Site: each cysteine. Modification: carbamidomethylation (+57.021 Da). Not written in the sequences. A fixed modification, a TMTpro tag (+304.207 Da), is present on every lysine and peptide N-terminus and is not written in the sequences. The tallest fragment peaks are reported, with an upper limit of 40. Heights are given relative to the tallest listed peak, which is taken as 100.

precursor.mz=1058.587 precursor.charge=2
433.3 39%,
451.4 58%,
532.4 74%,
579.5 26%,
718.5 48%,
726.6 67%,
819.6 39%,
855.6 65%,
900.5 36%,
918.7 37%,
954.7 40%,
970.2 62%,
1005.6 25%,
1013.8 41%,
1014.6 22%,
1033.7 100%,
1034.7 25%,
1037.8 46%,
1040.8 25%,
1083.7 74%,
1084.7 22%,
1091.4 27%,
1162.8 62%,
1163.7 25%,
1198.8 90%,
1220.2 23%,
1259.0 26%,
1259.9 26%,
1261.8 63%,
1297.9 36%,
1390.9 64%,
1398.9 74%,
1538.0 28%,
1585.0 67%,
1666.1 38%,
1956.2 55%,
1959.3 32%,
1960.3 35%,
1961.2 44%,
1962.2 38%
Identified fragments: 451.4 -> y1, 579.5 -> y2, 726.6 -> y3, 855.6 -> y4, 954.7 -> y5, 1083.7 -> y6, 1198.8 -> y7, 1297.9 -> y8, 1398.9 -> y9, 1585.0 -> y10, 433.3 -> b2, 532.4 -> b3, 718.5 -> b4, 819.6 -> b5, 918.7 -> b6, 1033.7 -> b7, 1162.8 -> b8, 1261.8 -> b9, 1390.9 -> b10, 1538.0 -> b11, 1666.1 -> b12, 1034.7 -> b7 isotope, 1084.7 -> y6 isotope, 1163.7 -> b8 isotope
Best hit: GAVWTVDEVEFQK
Confidence in the match: very high
Monoisotopic mass: 2115.1498 Da | Explained intensity: 69% | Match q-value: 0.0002 | Organism: Homo sapiens | Order taken from the database: G1-A2

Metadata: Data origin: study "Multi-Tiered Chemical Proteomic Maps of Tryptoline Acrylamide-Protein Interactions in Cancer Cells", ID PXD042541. The sample analysed here came from Homo sapiens. Experimental condition: strain: Ramos; material: cells. Digest: trypsin. Fragmentation was carried out by CID. Fragment tolerance: 0.5 m/z.